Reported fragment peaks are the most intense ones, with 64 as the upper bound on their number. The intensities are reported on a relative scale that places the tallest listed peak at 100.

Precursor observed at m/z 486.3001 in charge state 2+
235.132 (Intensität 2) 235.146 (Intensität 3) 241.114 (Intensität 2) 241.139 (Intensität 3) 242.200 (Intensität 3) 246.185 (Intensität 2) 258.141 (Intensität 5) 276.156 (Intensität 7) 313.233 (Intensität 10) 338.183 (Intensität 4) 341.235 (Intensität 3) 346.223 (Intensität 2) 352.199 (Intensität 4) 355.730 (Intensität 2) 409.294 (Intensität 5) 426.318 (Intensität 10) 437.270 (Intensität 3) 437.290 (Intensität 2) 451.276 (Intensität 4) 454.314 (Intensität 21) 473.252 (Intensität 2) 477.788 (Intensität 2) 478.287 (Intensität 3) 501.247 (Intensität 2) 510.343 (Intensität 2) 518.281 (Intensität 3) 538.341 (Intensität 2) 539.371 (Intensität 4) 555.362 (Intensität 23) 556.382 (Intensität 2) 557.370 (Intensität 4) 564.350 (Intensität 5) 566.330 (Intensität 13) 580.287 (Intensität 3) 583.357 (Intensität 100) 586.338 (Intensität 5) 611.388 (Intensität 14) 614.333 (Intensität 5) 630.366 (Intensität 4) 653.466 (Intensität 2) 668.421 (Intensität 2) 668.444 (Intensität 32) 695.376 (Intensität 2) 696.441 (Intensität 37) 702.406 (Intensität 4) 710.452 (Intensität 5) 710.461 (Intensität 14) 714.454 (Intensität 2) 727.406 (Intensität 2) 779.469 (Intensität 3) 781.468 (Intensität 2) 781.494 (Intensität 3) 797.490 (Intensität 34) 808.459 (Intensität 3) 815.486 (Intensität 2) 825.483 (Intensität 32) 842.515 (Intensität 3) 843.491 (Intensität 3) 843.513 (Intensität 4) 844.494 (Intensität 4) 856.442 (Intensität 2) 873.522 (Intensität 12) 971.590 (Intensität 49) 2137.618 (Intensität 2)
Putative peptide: RLALELEK [99%]
PTMs: none | Chemical formula: C43H78N12O13 | Matched intensity: 70% | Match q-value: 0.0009
Identified fragments: 242.20 a2, 276.16 y2, 313.23 a3, 426.32 a4, 437.29 b4-NH3, 454.31 b4, 477.79 prec-NH3 2+, 518.28 y4, 555.36 a5, 566.33 b5-NH3, 583.36 b5, 668.44 a6, 696.44 b6, 702.41 y6, 797.49 a7, 808.46 b7-NH3, 815.49 y7, 825.48 b7, 971.59 prec

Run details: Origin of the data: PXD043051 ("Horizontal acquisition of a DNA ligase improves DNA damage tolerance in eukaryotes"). The analysed material came from Adineta vaga. Experimental condition: material: whole animal soluble protein extract. Proteolysis was carried out with trypsin. Mass spectrometer used: timsTOF Pro.